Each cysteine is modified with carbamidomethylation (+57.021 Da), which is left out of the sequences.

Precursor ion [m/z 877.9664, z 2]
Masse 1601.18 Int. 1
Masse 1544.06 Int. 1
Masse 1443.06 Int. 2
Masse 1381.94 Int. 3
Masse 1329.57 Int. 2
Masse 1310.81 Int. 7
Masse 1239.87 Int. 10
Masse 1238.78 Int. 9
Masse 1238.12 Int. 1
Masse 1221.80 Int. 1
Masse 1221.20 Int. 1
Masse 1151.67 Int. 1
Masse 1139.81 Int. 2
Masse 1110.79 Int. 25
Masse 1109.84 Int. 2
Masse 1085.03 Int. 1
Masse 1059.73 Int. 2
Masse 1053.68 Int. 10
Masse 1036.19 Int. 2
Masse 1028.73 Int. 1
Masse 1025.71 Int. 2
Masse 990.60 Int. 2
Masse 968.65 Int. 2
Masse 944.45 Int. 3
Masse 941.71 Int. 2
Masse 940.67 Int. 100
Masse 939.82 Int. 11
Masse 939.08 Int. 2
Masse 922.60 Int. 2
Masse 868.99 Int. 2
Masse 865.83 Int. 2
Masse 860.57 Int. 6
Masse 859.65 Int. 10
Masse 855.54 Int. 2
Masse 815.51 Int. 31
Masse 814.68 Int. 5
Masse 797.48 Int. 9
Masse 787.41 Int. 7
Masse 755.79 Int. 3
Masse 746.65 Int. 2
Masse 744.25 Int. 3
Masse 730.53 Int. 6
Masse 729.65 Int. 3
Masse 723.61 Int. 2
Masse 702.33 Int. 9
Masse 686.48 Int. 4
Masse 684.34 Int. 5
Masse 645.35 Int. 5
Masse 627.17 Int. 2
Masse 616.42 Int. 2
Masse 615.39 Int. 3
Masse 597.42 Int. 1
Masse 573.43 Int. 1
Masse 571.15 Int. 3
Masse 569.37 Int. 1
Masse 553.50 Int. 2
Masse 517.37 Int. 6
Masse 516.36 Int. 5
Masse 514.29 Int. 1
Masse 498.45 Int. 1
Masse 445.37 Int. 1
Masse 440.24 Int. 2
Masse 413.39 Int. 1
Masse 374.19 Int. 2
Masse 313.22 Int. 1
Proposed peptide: MLEAAEGLPINVGFTGK(+8)
ID confidence: 0.99
Could also be: n/a
Elemental formula: C72[13C]6H127N17[15N]2O24S; Precursor mass error: +1.0 ppm; Explained intensity: 70%; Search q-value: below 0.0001; Measured neutral mass: 1753.918 Da; Order not fixed by the main ion series: M1-E3, P9-I10, N11-V12, G13-K17
What each peak is:
mz,ion
374.19,b(3)
516.36,b(5)
517.37,y(5)
645.35,b(6)
684.34,b(7)-18
702.33,b(7)
730.53,y(7)
787.41,a(8)
797.48,b(8)-18
815.51,b(8)
868.99,parent-18^2+
922.60,y(9)-18
940.67,y(9)
941.71,y(9) isotope
1025.71,b(10)
1053.68,y(10)
1110.79,y(11)
1238.78,b(12)
1239.87,y(12)
1310.81,y(13)
1381.94,y(14)

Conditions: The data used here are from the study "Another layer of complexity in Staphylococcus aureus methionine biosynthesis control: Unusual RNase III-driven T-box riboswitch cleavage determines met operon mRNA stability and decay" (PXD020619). Sample source (organism): Staphylococcus aureus subsp. aureus str. Newman. Sample conditions: strain: Newman; material: cells; medium: chemically defined medium without methionine; treatment: methionine addition after methionine deprivation; dose: 10 mM methionine. Enzymatic digestion was performed using trypsin. Expect fragment mass errors of up to 0.5 m/z.